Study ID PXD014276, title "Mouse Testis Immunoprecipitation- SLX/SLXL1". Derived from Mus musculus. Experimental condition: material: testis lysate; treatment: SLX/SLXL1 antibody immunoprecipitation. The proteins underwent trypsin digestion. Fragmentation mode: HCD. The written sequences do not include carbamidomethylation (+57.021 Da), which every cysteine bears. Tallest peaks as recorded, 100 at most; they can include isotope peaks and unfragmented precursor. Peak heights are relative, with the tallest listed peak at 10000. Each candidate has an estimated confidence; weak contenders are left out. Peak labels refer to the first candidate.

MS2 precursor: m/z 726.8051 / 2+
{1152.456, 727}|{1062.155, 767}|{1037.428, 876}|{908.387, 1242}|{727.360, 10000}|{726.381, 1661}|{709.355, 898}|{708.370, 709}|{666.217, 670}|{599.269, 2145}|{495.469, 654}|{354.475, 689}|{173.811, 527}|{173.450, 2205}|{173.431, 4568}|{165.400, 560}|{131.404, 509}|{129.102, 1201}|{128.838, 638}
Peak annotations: y9 (908.387); y10 (1037.428); y11 (1152.456)
Best hit: GDKDESSDGGMAQR
ID confidence: uncertain